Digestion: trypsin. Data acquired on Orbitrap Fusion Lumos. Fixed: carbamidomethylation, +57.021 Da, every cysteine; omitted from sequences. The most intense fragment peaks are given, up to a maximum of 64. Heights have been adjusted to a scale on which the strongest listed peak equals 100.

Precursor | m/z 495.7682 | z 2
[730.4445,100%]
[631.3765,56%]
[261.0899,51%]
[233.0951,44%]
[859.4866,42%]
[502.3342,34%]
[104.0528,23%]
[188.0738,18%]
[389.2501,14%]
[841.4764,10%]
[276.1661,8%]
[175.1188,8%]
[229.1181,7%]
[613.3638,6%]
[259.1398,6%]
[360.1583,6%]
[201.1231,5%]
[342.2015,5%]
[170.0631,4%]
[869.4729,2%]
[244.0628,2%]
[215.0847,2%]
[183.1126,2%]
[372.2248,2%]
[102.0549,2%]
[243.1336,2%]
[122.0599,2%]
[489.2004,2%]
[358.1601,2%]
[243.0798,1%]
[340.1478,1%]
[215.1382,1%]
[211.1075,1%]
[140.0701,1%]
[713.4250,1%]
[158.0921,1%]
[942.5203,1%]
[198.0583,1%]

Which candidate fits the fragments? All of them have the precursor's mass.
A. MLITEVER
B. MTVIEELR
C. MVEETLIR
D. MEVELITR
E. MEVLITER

It is D, MEVELITR.

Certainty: 99%
Peak assignments:
- imm. E, 102.0549
- imm. M, 104.0528
- y1-NH3, 158.0921
- y1, 175.1188
- internal EV-CO, 201.1231
- internal EV-H2O, 211.1075
- internal IT, 215.1382
- internal EV, 229.1181
- a2, 233.0951
- b2-H2O, 243.0798
- internal EL, 243.1336
- y2-NH3, 259.1398
- b2, 261.0899
- y2, 276.1661
- internal EVE-H2O, 340.1478
- internal VEL, 342.2015
- internal EVE, 358.1601
- b3, 360.1583
- y3-NH3, 372.2248
- y3, 389.2501
- b4, 489.2004
- y4, 502.3342
- y5-H2O, 613.3638
- y5, 631.3765
- y6-NH3, 713.4250
- y6, 730.4445
- y7-H2O, 841.4764
- y7, 859.4866